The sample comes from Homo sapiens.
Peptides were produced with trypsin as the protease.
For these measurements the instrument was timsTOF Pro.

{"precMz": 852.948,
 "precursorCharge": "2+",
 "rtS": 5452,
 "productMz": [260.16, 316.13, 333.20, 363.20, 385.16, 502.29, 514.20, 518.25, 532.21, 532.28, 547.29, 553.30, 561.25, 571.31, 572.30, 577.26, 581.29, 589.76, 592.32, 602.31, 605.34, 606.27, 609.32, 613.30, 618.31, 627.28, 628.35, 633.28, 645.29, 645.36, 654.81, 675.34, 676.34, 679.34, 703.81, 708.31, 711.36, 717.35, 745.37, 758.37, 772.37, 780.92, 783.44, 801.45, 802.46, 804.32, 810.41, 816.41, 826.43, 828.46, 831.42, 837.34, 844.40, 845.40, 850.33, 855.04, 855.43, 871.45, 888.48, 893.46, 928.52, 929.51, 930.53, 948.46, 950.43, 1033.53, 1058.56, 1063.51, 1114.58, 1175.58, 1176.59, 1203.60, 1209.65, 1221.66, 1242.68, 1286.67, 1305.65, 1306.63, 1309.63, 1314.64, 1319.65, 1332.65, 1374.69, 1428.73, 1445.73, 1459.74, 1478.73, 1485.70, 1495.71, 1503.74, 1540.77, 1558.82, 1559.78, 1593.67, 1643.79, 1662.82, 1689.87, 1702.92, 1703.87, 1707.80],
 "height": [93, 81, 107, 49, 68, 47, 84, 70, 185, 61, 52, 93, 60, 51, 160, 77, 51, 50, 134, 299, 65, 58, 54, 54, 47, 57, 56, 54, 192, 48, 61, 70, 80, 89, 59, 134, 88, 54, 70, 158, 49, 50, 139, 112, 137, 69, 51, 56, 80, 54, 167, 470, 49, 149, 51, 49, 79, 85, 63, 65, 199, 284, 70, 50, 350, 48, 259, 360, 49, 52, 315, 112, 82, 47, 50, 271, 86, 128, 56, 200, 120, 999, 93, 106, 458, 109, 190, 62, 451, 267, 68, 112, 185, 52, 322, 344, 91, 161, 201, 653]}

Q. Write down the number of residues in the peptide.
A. A total of 14 residues.

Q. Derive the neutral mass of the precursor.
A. 1703.881 Da, i.e. (m/z − 1.00728) × 2.

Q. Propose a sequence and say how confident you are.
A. EVFSKPISWEELLQ 99%

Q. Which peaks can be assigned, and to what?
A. 260.16 [y2] | 502.29 [y4] | 1114.58 [y9] | 1242.68 [y10] | 801.45 [b7] | 888.48 [b8] | 1203.60 [b10] | 602.31 [b10²⁺] | 1332.65 [b11] | 1445.73 [b12] | 1558.82 [b13] | 1459.74 [y12-NH3] | 783.44 [b7-H2O] | 871.45 [b8-NH3] | 1314.64 [b11-H2O] | 363.20 [internal FSK] | 613.30 [internal PISWE]

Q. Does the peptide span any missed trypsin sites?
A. No site was missed.

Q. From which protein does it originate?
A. Striatin-interacting protein 1 (STRIP1, Q5VSL9), residues 824 to 837.

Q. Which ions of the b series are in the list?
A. b7, b8, b10, b11, b12 and b13.

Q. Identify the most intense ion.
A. Assignment for m/z 1332.65: b11, i.e. the first 11 residues (EVFSKPISWEE), charge 1+.